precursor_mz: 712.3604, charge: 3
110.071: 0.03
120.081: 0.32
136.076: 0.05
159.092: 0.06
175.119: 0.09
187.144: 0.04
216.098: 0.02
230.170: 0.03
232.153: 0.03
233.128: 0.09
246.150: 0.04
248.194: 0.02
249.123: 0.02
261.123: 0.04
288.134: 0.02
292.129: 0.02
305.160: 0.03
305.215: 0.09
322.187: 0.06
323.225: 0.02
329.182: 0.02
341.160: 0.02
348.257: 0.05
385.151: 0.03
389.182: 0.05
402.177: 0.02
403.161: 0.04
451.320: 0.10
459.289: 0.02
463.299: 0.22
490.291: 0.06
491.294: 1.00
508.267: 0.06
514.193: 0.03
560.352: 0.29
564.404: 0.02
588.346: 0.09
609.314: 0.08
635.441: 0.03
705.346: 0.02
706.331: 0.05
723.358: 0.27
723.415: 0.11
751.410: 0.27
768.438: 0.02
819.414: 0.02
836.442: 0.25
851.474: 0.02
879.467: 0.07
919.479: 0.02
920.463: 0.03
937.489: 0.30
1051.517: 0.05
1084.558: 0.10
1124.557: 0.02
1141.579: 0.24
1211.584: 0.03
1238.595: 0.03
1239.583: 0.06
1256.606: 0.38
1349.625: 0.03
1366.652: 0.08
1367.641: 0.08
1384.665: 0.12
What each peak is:
  175.119 y1
  322.187 y2
  508.267 y3
  609.314 y4
  305.160 y4 2+
  723.358 y5
  836.442 y6
  937.489 y7
  1084.558 y8
  1141.579 y9
  1256.606 y10
  1384.665 y11
  491.294 b1
  588.346 b2
  751.410 b3
  879.467 b4
  1051.517 b6
  705.346 y5-H2O
  706.331 y5-NH3
  819.414 y6-NH3
  919.479 y7-H2O
  920.463 y7-NH3
  1124.557 y9-NH3
  1238.595 y10-H2O
  1239.583 y10-NH3
  1366.652 y11-H2O
  1367.641 y11-NH3
  463.299 a1
  560.352 a2
  723.415 a3
  851.474 a4
  216.098 int(NT)
  233.128 int(PY-CO)
  249.123 int(FT)
  261.123 int(PY)
  288.134 int(TW)
  292.129 int(YQ)
  329.182 int(TLN)
  389.182 int(PYQ)
  402.177 int(NTW)
  120.081 F immonium
  136.076 Y immonium
  159.092 W immonium
  305.215 tag ion
Best hit: (tmtpro)-WPYQN(deam)GFTLNTWFR
Probability: 99%
Calculated mass: 2134.0597 Da; Precursor error: -0.2 ppm; Organism: Rattus norvegicus; Order not fixed by the main ion series: none

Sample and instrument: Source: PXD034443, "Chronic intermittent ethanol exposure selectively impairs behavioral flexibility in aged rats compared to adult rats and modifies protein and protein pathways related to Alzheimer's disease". Sample species: Rattus norvegicus. Recorded for this sample: material: hippocampus; time: young adult (8 weeks old at start); tmt mix: ethanol gavage and water gavage rats; fraction: 18. Enzyme used for proteolysis: trypsin. Spectra were acquired on Q Exactive HF.